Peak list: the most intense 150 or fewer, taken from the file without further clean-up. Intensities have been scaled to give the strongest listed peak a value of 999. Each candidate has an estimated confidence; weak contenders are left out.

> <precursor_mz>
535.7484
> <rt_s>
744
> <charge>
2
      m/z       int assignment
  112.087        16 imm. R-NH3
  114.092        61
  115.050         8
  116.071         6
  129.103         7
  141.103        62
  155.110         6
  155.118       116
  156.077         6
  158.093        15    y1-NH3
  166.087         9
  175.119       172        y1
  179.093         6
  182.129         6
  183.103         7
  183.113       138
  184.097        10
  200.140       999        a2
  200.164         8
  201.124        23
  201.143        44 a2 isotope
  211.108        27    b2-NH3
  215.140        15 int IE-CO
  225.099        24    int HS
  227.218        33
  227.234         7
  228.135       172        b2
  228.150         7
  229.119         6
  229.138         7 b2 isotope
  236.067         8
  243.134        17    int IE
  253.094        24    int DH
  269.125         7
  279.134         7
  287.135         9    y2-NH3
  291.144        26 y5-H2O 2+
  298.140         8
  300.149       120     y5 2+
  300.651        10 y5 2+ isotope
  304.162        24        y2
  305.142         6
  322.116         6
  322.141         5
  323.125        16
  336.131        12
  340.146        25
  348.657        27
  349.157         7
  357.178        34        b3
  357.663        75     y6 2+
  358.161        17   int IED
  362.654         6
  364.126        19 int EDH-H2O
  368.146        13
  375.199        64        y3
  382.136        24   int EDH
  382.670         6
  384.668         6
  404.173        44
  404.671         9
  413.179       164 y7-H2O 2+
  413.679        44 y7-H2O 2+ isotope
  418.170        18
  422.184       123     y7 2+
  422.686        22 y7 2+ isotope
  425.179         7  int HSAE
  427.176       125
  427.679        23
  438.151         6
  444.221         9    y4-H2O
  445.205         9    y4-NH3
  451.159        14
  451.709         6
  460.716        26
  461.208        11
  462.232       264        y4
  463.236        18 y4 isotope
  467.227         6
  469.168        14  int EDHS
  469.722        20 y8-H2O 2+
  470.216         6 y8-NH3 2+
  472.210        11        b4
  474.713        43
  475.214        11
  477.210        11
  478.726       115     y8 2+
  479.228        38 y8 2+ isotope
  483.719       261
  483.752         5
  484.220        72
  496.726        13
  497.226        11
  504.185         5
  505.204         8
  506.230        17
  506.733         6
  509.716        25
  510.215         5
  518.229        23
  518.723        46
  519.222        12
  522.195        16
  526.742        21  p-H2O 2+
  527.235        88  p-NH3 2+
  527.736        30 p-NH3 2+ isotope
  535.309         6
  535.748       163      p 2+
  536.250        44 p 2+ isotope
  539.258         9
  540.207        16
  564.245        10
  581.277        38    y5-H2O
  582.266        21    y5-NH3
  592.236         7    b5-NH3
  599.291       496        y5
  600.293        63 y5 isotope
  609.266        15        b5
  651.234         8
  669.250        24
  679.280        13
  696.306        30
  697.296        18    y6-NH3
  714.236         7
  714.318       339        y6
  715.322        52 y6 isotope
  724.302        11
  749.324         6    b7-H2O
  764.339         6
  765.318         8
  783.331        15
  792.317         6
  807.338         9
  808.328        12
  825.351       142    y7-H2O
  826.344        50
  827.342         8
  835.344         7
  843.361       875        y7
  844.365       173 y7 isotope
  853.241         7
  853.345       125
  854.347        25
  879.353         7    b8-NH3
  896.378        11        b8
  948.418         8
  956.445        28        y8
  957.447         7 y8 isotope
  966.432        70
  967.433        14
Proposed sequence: NIEDHSAER [99%]
Molecular formula: C42H67N15O18; Explained intensity: 72%; Bonds covered: 8 of 8; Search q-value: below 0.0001; Precursor neutral mass: 1069.482 Da

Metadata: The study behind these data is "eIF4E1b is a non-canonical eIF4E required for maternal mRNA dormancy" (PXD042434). The sample was obtained from Danio rerio. The digest was prepared with trypsin. Fragmented using HCD.